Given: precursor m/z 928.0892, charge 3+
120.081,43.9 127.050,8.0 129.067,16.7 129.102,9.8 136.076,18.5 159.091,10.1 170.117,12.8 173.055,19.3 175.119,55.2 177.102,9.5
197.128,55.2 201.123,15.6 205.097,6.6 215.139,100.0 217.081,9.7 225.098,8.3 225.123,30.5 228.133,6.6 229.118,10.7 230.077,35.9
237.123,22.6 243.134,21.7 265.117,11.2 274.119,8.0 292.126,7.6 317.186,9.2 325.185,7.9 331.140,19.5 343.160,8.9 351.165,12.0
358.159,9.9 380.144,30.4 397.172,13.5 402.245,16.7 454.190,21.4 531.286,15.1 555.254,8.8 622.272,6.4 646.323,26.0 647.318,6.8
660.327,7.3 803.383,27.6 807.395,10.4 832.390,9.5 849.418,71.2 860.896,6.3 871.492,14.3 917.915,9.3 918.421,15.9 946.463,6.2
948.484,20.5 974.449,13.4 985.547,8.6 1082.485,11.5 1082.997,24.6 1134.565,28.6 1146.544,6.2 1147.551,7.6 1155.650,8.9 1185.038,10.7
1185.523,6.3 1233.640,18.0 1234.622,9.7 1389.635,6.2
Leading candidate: EIGN[+0.9840]GFSELNDAQDQAERFEEQVR (tentative)
Neutral mass: 2781.246 Da
Matched peaks: 120.081 = Imm-F, 175.119 = y1, 215.139 = a2, 225.123 = b2-H2O, 230.077 = GN[+0.9840]G internal, 243.134 = b2, 274.119 = GFS-H2O internal, 292.126 = GFS internal, 343.160 = LND internal, 397.172 = b4-H2O, 402.245 = y3, 454.190 = b5-H2O, 531.286 = y4, 646.323 = y10++, 660.327 = y5, 803.383 = y13++, 807.395 = y6, 860.896 = y14++, 917.915 = y15++, 918.421 = y15++ M+1, 946.463 = y7-NH3, 974.449 = y16++, 1082.485 = y18++, 1146.544 = y9-NH3, 1147.551 = y9-NH3 M+1, 1389.635 = y11-NH3

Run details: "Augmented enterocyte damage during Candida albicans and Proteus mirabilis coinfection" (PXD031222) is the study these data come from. Species listed for the study: Candida albicans and Proteus mirabilis HI4320. Experimental condition: strain: HI4320; medium: KBM cell culture medium; treatment: none (unconditioned medium); time: 5 h. The protease here was trypsin. Instrument used: Q Exactive HF.